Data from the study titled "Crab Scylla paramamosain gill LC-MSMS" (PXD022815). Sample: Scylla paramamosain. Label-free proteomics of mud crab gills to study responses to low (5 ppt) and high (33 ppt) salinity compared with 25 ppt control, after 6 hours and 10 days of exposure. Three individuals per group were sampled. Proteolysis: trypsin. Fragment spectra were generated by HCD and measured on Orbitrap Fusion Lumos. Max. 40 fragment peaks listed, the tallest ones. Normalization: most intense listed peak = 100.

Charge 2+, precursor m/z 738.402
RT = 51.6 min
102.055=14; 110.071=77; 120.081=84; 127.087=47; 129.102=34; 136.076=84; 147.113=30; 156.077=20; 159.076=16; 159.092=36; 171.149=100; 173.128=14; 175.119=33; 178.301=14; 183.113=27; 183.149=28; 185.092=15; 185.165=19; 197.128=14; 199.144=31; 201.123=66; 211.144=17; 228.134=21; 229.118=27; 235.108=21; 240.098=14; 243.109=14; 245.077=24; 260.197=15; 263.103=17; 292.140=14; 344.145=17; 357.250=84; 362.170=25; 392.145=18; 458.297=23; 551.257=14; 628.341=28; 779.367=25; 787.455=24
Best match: VVEDFVDITTPLK
Match confidence: almost certain
Modifications: none
Calculated mass: 1474.7919 Da
Backbone bonds with an ion: 6 of 12
From protein: Vinculin (O3P69_016354, A0AAW0TDW0)
Residues: 487-499
Precursor neutral mass: 1474.789 Da
Order taken from the database: E3-V6, D7-T9
Labelled peaks: 102.06 [immonium E]; 120.08 [immonium F]; 129.10 [y1-H2O]; 147.11 [y1]; 171.15 [a2]; 199.14 [b2]; 260.20 [y2]; 344.15 [int. VED]; 357.25 [y3]; 362.17 [int. DFV]; 392.15 [int. EDF]; 458.30 [y4]; 787.46 [y7]